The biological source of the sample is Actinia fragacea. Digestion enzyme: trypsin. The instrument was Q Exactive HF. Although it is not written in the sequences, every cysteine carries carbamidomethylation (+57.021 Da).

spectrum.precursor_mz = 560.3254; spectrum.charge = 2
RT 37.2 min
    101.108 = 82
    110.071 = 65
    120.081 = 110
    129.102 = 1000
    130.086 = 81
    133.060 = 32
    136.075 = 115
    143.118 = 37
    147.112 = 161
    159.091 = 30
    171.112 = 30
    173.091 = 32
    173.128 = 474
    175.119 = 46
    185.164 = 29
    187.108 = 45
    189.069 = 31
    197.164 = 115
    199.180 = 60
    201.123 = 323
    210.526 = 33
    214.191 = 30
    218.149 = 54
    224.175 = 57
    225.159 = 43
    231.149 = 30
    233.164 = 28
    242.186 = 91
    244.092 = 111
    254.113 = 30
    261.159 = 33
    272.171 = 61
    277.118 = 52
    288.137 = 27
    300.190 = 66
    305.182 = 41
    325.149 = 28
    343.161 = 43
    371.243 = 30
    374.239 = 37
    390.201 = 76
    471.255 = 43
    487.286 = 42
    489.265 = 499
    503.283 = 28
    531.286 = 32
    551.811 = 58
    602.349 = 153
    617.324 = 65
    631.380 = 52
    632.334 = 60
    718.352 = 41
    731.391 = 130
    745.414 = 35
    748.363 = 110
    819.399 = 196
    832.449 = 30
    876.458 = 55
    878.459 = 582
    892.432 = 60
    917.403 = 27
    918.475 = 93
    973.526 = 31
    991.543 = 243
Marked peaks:
* 101.11 = a1
* 120.08 = Imm-F
* 129.10 = y1-H2O
* 130.09 = y1-NH3
* 147.11 = y1
* 201.12 = y2-NH3
* 214.19 = a2
* 218.15 = y2
* 224.18 = b2-H2O
* 225.16 = b2-NH3
* 233.16 = internal LF-CO
* 242.19 = b2
* 261.16 = internal LF
* 277.12 = internal FE
* 305.18 = y3
* 343.16 = internal PSSA
* 371.24 = b3-H2O
* 390.20 = internal LFE
* 471.26 = y5-H2O
* 489.27 = y5
* 503.28 = internal LFEL
* 551.81 = p-NH3++
* 602.35 = y6
* 631.38 = b5
* 731.39 = y7
* 878.46 = y8
* 973.53 = b9
* 991.54 = y9
Leading candidate: KLFELPSSAK
How sure: 99%
Chemical formula: C52H86N12O15; Calculated monoisotopic mass: 1118.6336 Da; Precursor error: +2.4 ppm; Explained intensity: 63%; Backbone bonds with an ion: 8 of 9; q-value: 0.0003; From protein: Adseverin-like (LOC116296709, A0A6P8I6H3); Residues: 234-243; Residues whose order the peaks leave open: P6-S7